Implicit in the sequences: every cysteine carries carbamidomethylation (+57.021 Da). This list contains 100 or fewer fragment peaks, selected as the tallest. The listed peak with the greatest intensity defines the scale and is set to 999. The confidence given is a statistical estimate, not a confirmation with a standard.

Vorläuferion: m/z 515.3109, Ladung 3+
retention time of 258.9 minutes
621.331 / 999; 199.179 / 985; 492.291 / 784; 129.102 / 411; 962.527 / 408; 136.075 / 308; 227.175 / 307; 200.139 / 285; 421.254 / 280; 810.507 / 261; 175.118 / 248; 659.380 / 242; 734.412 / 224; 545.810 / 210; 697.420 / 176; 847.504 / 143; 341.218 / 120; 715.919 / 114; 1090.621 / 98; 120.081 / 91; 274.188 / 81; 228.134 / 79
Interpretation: LLNLKDLLEAFVR
Confidence: toss-up, 50%
Next best: ILNLKDLLEAFVR (toss-up, 50%)
Observed mass: 1542.911 Da
Fragment matches for the first candidate:
120.081 → Imm-F
175.118 → y_1
199.179 → a_2
200.139 → LN-CO internal
227.175 → b_2
228.134 → LN internal
274.188 → y_2
341.218 → b_3
421.254 → y_3
492.291 → y_4
545.810 → y_9++
621.331 → y_5
659.380 → y_11++
697.420 → b_6
715.919 → y_12++
734.412 → y_6
810.507 → b_7
847.504 → y_7
962.527 → y_8
1090.621 → y_9

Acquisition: Material from Pseudomonas putida KT2440 was analysed. Experimental condition: strain: PaW85 (KT2440 isogenic); material: whole cells; genotype: rluA deletion; medium: M9 glucose + casamino acids; time: mid-log phase. The digesting enzyme was trypsin. Acquired on LTQ Orbitrap XL.